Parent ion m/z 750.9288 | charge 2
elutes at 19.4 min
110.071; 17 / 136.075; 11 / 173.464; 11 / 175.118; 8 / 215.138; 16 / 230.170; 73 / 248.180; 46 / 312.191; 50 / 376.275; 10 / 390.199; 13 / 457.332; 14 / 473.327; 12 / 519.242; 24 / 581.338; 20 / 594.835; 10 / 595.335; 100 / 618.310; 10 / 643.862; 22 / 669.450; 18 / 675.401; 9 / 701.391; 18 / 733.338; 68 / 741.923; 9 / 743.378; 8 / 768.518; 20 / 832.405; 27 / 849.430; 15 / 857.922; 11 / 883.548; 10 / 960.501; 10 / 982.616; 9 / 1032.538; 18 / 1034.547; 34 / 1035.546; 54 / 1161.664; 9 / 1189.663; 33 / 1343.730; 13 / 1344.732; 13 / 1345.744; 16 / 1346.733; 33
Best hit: [TMT6plex]-C[Carbamidomethyl]EVDVK[TMT6plex]PPV
P(correct): 99%
PTMs: a TMT 6/10/11-plex tag on the N-terminus, carbamidomethylation on C1 and a TMT 6/10/11-plex tag on K6 | Explained intensity: 57% | Bond coverage: 7 of 8 | From protein: beta-glucosidase (CTHT_0065450, G0SG87)
Assigned peaks:
110.071; 17 (?) / 136.075; 11 (?) / 173.464; 11 (?) / 175.118; 8 (?) / 215.138; 16 (y2) / 230.170; 73 (tag ion) / 248.180; 46 (?) / 312.191; 50 (y3) / 376.275; 10 (?) / 390.199; 13 (b1) / 457.332; 14 (int VK[TMT6plex]) / 473.327; 12 (?) / 519.242; 24 (b2) / 581.338; 20 (?) / 594.835; 10 (?) / 595.335; 100 (b6++) / 618.310; 10 (b3) / 643.862; 22 (b7++) / 669.450; 18 (y4) / 675.401; 9 (?) / 701.391; 18 (?) / 733.338; 68 (b4) / 741.923; 9 (precursor-H2O++) / 743.378; 8 (?) / 768.518; 20 (y5) / 832.405; 27 (b5) / 849.430; 15 (?) / 857.922; 11 (?) / 883.548; 10 (y6) / 960.501; 10 (?) / 982.616; 9 (y7) / 1032.538; 18 (?) / 1034.547; 34 (?) / 1035.546; 54 (?) / 1161.664; 9 (a6) / 1189.663; 33 (b6) / 1343.730; 13 (?) / 1344.732; 13 (?) / 1345.744; 16 (?) / 1346.733; 33 (?)

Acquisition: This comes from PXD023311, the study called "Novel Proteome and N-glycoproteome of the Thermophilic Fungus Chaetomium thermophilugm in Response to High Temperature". Sample organism: Thermochaetoides thermophila. Recorded for this sample: strain: CGMCC 3.17990; material: mycelium; medium: CCM medium; time: 3 days growth; temperature: 30, 50 and 55 °C mixed in one TMT set; fraction: 12. Peptides were produced with trypsin as the protease. Recorded with HCD fragmentation (instrument: Q Exactive Plus).